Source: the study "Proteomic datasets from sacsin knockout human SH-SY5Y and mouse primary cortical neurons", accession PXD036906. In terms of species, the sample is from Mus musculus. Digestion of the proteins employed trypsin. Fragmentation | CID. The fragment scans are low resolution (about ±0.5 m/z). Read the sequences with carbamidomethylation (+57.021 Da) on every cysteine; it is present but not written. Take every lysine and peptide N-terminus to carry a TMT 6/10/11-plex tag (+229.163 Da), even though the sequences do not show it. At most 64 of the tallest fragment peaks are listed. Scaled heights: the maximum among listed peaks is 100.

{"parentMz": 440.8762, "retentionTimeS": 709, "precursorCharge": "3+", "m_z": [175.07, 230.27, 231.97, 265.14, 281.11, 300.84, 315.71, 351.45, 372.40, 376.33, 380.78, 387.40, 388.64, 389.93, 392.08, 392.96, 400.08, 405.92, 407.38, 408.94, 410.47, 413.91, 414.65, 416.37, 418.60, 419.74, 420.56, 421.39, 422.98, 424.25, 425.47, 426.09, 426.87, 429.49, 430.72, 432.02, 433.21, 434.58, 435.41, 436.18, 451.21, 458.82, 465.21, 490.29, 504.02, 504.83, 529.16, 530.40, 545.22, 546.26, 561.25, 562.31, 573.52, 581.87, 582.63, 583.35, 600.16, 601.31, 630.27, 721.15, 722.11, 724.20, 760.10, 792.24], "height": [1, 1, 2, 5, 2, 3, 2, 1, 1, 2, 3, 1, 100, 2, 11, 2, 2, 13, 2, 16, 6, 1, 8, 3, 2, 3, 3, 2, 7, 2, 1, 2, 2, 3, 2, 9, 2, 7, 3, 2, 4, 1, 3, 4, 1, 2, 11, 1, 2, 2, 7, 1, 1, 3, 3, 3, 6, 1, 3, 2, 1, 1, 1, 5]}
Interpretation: PYACAHCGR (0.99)
Mods: only the fixed ones | Calculated monoisotopic mass: 1319.6066 Da | Explained intensity: 20% | Bonds covered: 5 of 8 | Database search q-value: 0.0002 | From protein: Zinc finger protein 771 (Znf771, Q8BJ90) | Protein's organism: Mus musculus | Precursor neutral mass: 1319.607 Da | Order taken from the database: P1-Y2, C7-R9
Peak labels: y4^2 at 265.14 | y6^2 at 380.78 | y3 at 392.08 | y3+i at 392.96 | b6^2 at 465.21 | b2 at 490.29 | y4 at 529.16 | b3 at 561.25 | b3+i at 562.31 | y5 at 600.16 | y5+i at 601.31 | b4 at 721.15 | b4+i at 722.11 | b5 at 792.24